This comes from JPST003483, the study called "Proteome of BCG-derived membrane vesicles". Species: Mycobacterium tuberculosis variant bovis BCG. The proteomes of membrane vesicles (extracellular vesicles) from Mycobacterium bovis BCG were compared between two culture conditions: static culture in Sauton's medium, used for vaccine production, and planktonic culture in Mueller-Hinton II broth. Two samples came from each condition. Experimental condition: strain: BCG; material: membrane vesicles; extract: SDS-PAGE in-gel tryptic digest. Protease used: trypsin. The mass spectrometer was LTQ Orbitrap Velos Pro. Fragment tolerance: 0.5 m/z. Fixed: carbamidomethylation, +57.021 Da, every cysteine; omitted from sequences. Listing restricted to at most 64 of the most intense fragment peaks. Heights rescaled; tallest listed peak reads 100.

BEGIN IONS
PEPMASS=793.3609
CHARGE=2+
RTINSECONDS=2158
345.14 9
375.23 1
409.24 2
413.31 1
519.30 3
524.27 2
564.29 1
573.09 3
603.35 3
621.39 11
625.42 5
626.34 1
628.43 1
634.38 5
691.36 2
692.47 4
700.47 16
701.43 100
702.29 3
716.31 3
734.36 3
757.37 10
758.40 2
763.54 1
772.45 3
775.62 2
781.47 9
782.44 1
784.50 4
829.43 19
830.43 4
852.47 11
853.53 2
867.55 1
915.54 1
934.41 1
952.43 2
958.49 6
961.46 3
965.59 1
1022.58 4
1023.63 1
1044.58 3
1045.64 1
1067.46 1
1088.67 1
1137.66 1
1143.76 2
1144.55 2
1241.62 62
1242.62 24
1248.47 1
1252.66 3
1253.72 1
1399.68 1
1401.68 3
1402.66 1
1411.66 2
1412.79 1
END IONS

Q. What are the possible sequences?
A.
1. AICPWEGFTDAYR (0.99)

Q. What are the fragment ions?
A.
y(3) +AYR: 409.24
y(4) +D: 524.27
y(5) +T: 625.42
y(6) +F: 772.45
y(7) +G: 829.43
y(8) +E: 958.49
y(9)(2+) +W: 573.09
y(10) +P: 1241.62
y(10)(2+): 621.39
y(11) +C: 1401.68
y(11)(2+): 701.43
b(3) +AIC: 345.14
b(6) +PWE: 757.37
b(8) +GF: 961.46
b(12): 1411.66
y(11)-H2O(2+): 692.47
b(9)-H2O: 1044.58
prec-H2O(2+): 784.50
y(5) isotope: 626.34
b(6) isotope: 758.40
y(7) isotope: 830.43
b(9)-H2O isotope: 1045.64
y(10) isotope: 1242.62
y(11) isotope: 1402.66
b(12) isotope: 1412.79

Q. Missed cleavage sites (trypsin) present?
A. None were missed.

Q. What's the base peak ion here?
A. The peak at m/z 701.43 is assigned to y(11)(2+), which represents the last 11 residues (CPWEGFTDAYR), charge 2+.